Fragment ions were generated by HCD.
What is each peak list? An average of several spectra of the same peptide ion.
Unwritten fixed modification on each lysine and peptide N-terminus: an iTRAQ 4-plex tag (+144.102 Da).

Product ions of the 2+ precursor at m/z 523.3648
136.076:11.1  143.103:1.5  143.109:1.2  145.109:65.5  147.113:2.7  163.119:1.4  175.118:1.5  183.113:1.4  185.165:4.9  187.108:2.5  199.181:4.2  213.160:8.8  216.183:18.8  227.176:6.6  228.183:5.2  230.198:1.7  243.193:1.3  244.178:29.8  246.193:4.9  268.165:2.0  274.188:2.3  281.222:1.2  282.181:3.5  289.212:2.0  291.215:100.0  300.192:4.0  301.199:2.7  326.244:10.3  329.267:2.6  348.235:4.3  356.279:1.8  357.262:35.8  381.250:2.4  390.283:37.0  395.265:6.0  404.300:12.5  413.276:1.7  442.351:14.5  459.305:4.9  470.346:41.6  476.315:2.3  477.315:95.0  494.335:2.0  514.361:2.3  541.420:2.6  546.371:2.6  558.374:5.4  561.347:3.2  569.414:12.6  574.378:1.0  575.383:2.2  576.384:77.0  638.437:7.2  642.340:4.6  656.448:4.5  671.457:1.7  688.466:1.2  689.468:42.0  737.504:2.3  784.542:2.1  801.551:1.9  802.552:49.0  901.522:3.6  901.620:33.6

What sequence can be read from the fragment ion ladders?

The 2+ precursor ion, m/z 523.3648, has neutral mass 1044.715 Da.

y-ion series, C-terminus onward, starting at 19.018 (water plus a proton):
y1 291.215: +272.197 = K(+144.10)
y2 390.283: +99.068 = V
y3 477.315: +87.032 = S
y4 576.384: +99.069 = V
y5 689.468: +113.084 = L/I
y6 802.552: +113.084 = L/I
From the final y ion to the whole peptide (MH+): 243.17 = V with the terminal +144.10

b series, read from the N-terminus, beginning at a proton (1.007):
b1 244.178: +243.171 = V with the terminal +144.10
b2 357.262: +113.084 = L/I
b3 470.346: +113.084 = L/I
b4 569.414: +99.068 = V
b5 656.448: +87.034 = S
From the final b ion to the full peptide (MH+, water subtracted): 371.26 = maybe K(+144.10) + V; order not shown

Matched peptide: VLLVSVK. Calculated mass: 1044.715 Da. Caveat: nothing in these steps tells L from I.

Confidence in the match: 99%
Interpreted peaks:
  145.109 tag ion
  185.165 int LV-CO
  187.108 int VS
  199.181 int LL-CO
  213.160 int LV
  216.183 a1
  227.176 int LL
  244.178 b1
  274.188 y1-NH3
  282.181 int LVS-H2O
  291.215 y1
  300.192 int LVS
  326.244 int LLV
  329.267 a2
  357.262 b2
  390.283 y2
  413.276 int LLVS
  442.351 a3
  459.305 y3-H2O
  470.346 b3
  477.315 y3
  514.361 precursor-H2O^2
  541.420 a4
  558.374 y4-H2O
  569.414 b4
  576.384 y4
  638.437 b5-H2O
  656.448 b5
  671.457 y5-H2O
  689.468 y5
  737.504 b6-H2O
  784.542 y6-H2O
  802.552 y6